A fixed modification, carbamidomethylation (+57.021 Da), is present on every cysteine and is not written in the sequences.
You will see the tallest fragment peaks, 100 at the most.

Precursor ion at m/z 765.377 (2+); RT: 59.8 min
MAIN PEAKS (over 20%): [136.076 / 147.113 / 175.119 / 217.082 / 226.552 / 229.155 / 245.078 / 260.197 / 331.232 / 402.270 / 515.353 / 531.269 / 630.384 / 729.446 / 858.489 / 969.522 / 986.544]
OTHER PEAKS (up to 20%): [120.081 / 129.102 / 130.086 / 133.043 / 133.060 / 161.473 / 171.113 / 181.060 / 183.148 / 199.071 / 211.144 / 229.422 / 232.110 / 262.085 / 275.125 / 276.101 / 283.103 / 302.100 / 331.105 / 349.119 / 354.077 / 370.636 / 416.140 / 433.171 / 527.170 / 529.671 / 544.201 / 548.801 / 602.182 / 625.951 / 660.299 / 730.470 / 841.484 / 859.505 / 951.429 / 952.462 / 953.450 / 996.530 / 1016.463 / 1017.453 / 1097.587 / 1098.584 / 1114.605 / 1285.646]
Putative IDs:
1. DEGNQQEVDLAALK (99%)
Formula: C63H104N18O26
Monoisotopic mass: 1528.7369 Da
Intensity explained: 52%
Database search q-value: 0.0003
Protein: SLH domain-containing protein (CBS1_07150, A0AAE5XC89)
Organism: Fervidobacterium changbaicum
Measured neutral mass: 1528.739 Da
Peptide ends: one end was not made by the enzyme
Residues whose order the peaks leave open: D1-E2
Fragment matches: 129.102 y1-18, 130.086 y1-17, 147.113 y1, 217.082 a2, 245.078 b2, 260.197 y2, 302.100 b3, 331.232 y3, 402.270 y4, 416.140 b4, 515.353 y5, 527.170 b5-17, 544.201 b5, 548.801 y10-18^2+, 630.384 y6, 729.446 y7, 858.489 y8, 969.522 y9-17, 986.544 y9, 1097.587 y10-17, 1098.584 y10-17 isotope, 1114.605 y10

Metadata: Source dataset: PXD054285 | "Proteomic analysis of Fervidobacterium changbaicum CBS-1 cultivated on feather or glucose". Sample organism: Fervidobacterium changbaicum. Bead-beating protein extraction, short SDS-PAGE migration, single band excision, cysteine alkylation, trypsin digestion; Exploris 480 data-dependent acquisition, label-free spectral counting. Experimental condition: strain: CBS-1; genome: CP026721. The digestion used trypsin. Mass spectrometer used: Orbitrap Exploris 480.